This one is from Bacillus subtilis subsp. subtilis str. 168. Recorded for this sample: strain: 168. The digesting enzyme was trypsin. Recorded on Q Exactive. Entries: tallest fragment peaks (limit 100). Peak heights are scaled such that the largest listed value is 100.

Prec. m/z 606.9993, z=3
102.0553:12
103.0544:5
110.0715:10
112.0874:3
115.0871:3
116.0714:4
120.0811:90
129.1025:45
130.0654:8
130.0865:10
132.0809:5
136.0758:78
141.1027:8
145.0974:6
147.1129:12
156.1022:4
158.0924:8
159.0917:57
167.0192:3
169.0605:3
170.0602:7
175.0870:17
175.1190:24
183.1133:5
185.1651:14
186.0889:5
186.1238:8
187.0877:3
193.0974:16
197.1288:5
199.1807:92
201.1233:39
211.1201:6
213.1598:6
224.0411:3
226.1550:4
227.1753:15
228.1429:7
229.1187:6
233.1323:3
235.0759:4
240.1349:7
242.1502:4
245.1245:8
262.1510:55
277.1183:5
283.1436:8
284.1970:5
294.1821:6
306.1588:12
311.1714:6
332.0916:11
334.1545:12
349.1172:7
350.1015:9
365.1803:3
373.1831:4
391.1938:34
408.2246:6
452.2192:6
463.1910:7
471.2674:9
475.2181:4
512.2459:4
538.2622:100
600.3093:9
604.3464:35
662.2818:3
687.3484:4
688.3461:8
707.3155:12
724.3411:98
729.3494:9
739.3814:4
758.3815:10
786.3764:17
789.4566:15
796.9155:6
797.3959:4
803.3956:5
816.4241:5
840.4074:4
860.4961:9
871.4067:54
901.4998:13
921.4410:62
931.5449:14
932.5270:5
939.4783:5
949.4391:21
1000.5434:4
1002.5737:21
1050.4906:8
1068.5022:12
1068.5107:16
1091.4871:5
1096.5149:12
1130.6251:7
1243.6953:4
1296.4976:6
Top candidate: IIN[Deamidated]SM[Oxidation]LQAAAGKPVNFK (85%) / IINSM[Oxidation]LQAAAGKPVNFK with an M+1 precursor (10%)
Deamidation and a 13C precursor both add about 1 Da.
Modified residues: deamidation on N3 and oxidation on M5
Chemical formula: C81H135N21O24S
Calculated monoisotopic mass: 1817.9710 Da
Bonds covered: 12 of 16
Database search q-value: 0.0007
Species: Bacillus subtilis
Residues whose order the peaks leave open: S4-M5, G11-K12, P13-V14
Annotation for the first candidate: 120.0811 = F immonium | 129.1025 = y1-H2O | 130.0865 = y1-NH3 | 147.1129 = y1 | 199.1807 = a2 | 227.1753 = b2 | 294.1821 = y2 | 311.1714 = int. PVN | 332.0916 = int. N[Deamidated]SM[Oxidation]-H2O | 350.1015 = int. N[Deamidated]SM[Oxidation] | 391.1938 = y3-NH3 | 408.2246 = y3 | 604.3464 = y5 | 739.3814 = y14++ | 789.4566 = y7 | 796.9155 = y15++ | 860.4961 = y8 | 871.4067 = b8-NH3 | 931.5449 = y9 | 1002.5737 = y10 | 1130.6251 = y11 | 1243.6953 = y12